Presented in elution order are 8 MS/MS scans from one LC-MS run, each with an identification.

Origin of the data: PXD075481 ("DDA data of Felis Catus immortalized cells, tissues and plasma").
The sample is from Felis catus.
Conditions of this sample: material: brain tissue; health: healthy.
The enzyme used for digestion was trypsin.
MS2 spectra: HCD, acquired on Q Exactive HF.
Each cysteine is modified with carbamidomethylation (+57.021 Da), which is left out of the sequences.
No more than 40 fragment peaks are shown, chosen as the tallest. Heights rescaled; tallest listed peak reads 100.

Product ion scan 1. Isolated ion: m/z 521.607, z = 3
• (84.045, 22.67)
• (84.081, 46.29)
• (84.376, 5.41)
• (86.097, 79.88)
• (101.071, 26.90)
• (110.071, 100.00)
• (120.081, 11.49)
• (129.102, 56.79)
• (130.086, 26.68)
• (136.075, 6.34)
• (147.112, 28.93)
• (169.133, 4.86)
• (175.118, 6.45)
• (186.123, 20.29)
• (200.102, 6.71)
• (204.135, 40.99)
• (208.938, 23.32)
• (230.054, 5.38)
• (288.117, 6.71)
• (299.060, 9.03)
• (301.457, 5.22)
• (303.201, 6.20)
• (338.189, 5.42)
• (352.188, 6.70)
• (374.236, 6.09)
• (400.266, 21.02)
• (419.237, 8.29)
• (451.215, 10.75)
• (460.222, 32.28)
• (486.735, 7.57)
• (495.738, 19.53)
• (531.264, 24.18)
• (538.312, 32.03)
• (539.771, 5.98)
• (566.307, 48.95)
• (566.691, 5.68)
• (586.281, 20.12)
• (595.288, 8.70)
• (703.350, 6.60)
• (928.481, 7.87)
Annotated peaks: Q-NH3 immonium (84.045), K-NH3 immonium (84.081), Q immonium (101.071), H immonium (110.071), b2-NH3 2+ (120.081), y1-H2O (129.102), y1-NH3 (130.086), Y immonium (136.075), y1 (147.112), y2-H2O (186.123), int. AQ (200.102), y2 (204.135), int. TDA (288.117), y3 (303.201), b5 2+ (352.188), y4 (374.236), b3 (419.237), b7-H2O 2+ (451.215), b7 2+ (460.222), b8-H2O 2+ (486.735), b8 2+ (495.738), b9 2+ (531.264), a4 (538.312), b4 (566.307), b10-H2O 2+ (586.281), b10 2+ (595.288)
Candidate: RVYFHTDAAQAVGK
Assignment confidence: 99%
Could also be: -
Modified residues: none
Formula: C70H107N21O20
Bonds covered: 10 of 13
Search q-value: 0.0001
Neutral mass: 1561.799 Da
Order taken from the database: R1-Y3, T6-D7

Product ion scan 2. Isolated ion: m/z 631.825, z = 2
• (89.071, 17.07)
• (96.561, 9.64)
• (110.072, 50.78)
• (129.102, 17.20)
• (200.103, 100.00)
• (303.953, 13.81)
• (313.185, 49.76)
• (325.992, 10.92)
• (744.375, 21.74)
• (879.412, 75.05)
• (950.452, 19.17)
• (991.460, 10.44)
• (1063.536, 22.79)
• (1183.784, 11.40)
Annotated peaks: b2 (200.103), b3 (313.185), y7 (879.412), y8 (950.452), y9 (1063.536)
Candidate: AQLAPYSDELR
Assignment confidence: 90%
Could also be: -
Modified residues: none
Formula: C55H87N15O19
Bonds covered: 3 of 10
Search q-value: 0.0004
Neutral mass: 1261.635 Da
Order taken from the database: A1-Q2, P5-R11

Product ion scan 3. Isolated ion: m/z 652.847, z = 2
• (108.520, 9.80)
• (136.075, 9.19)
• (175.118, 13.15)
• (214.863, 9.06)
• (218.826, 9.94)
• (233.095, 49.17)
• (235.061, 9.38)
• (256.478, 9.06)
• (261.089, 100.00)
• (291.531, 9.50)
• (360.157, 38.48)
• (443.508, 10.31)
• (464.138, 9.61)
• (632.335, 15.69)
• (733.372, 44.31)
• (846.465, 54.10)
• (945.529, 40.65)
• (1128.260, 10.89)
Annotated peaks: y1 (175.118), a2 (233.095), b2 (261.089), b3 (360.157), y5 (632.335), y6 (733.372), y7 (846.465), y8 (945.529)
Candidate: MEVVLTSEQLR
Assignment confidence: 99%
Could also be: -
Modified residues: none
Formula: C55H97N15O19S
Bonds covered: 6 of 10
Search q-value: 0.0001
Neutral mass: 1303.679 Da
Order taken from the database: M1-E2, S7-L10

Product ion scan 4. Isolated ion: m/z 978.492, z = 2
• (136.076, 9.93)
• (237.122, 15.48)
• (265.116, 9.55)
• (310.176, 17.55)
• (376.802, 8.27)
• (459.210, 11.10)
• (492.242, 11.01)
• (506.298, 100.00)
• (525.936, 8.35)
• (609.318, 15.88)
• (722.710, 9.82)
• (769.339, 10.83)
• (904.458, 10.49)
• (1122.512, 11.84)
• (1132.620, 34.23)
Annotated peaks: Y immonium (136.076), a2 (237.122), b2 (265.116), y2 (310.176), int. TDEL (459.210), y4 (506.298), y10 (1132.620)
Candidate: TYTDELTPIESTVPVYK
Assignment confidence: 90%
Could also be: -
Modified residues: none
Formula: C89H138N18O31
Bonds covered: 4 of 16
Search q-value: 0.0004
Neutral mass: 1954.969 Da
Order taken from the database: T1-Y2, T3-T7, P8-V13, P14-V15, Y16-K17

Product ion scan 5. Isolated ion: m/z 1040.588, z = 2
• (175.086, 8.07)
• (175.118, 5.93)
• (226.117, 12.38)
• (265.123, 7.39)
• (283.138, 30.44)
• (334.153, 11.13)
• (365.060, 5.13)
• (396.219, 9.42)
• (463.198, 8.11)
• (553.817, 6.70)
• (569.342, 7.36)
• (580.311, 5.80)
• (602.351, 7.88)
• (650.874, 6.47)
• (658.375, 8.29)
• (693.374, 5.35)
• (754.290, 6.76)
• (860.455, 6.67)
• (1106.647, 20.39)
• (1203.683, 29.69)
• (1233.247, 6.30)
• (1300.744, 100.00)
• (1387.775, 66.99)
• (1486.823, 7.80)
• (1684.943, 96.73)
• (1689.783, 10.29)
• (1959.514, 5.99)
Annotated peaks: y1 (175.118), int. PQ (226.117), b3 (283.138), b4 (396.219), y10 2+ (553.817), y5 (569.342), y11 2+ (602.351), y12 2+ (650.874), b9-NH3 (860.455), y10 (1106.647), y11 (1203.683), y12 (1300.744), y13 (1387.775), y14 (1486.823), y16 (1684.943)
Candidate: GPQLPTVSPPPPVMIPTVPR
Assignment confidence: 90%
Could also be: -
Modified residues: none
Formula: C96H158N24O25S
Bonds covered: 9 of 19
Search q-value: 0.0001
Neutral mass: 2079.161 Da
Order taken from the database: G1-Q3, P5-T6, P11-I15, P16-P19

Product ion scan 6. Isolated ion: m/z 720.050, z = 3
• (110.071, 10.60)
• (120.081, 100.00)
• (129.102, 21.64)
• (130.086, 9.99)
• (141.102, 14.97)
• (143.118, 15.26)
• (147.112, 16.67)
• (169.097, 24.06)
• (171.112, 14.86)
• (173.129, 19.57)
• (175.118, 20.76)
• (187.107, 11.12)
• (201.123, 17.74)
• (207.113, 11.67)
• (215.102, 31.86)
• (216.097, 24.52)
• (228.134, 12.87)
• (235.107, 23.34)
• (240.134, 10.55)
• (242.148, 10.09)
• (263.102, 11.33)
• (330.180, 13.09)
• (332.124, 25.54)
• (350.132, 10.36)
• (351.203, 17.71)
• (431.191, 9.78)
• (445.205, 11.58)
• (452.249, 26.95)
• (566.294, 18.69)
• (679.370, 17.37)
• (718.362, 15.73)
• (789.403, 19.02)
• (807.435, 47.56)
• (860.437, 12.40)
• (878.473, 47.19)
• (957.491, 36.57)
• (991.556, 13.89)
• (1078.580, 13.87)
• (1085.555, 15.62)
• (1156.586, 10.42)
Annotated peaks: F immonium (120.081), y1 (175.118), b2 (216.097), int. VGA (228.134), int. APA (240.134), int. AAV (242.148), y7 (718.362), y8 (789.403), y9 (860.437), y10 (957.491), y12 (1085.555)
Candidate: TNFSLAILNVGAPAAGMNAAVR
Assignment confidence: 90%
Could also be: -
Modified residues: none
Formula: C94H156N28O28S
Bonds covered: 7 of 21
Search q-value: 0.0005
Neutral mass: 2157.128 Da
Order taken from the database: T1-N2, F3-V10, G11-A12, G16-V21

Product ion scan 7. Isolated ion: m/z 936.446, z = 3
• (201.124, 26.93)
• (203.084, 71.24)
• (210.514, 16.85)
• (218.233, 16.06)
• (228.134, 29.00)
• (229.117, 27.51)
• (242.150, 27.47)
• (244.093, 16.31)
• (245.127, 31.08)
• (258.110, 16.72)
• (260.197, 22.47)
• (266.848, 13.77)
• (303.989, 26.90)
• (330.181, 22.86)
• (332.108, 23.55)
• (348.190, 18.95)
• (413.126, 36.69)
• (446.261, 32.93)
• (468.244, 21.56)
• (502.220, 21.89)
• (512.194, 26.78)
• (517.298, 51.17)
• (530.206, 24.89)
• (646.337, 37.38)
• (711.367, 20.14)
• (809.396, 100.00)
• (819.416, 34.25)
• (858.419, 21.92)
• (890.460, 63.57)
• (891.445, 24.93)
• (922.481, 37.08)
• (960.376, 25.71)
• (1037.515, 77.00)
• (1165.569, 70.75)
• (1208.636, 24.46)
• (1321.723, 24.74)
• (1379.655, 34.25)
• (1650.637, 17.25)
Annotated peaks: int. DL-CO (201.124), int. VQ (228.134), int. DL (229.117), int. QD (244.093), int. EAG (258.110), y2 (260.197), int. SED (332.108), b4-H2O (413.126), y4 (446.261), b5-H2O (512.194), y5 (517.298), b5 (530.206), y6 (646.337), y7 (809.396), y8 (922.481), b9 (960.376), y9 (1037.515), y10 (1165.569), y12 (1379.655)
Candidate: EADDVVSEDLVQQDVQDLYEAGELK
Assignment confidence: 90%
Could also be: -
Modified residues: none
Formula: C119H187N29O49
Bonds covered: 11 of 24
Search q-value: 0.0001
Neutral mass: 2806.316 Da
Order taken from the database: E1-V5, V6-D9, L10-Q13, D14-V15, G22-E23, L24-K25

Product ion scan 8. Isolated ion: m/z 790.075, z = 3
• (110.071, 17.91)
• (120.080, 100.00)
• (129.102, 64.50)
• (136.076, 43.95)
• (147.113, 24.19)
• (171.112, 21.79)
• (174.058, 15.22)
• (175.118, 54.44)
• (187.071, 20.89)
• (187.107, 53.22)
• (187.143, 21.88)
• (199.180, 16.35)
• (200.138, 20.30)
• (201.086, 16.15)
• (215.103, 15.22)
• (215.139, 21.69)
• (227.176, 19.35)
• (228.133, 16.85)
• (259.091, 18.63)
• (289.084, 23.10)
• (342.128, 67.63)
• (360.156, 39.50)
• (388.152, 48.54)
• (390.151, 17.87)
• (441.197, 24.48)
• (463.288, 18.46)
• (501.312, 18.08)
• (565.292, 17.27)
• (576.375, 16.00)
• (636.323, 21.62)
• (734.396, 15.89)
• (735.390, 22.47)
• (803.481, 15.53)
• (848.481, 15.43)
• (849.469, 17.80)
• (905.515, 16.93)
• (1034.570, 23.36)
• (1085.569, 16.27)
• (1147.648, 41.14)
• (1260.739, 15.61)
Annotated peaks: F immonium (120.080), y1-H2O (129.102), y1 (147.113), y4 (463.288), y5 (576.375), y8 (905.515), y9 (1034.570), y10 (1147.648), y11 (1260.739)
Candidate: TSQIGESFEEILEETVISTKK
Assignment confidence: 90%
Could also be: -
Modified residues: none
Formula: C103H170N24O39
Bonds covered: 7 of 20
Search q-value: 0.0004
Neutral mass: 2367.203 Da
Order taken from the database: T1-E10, E14-V16, S18-K20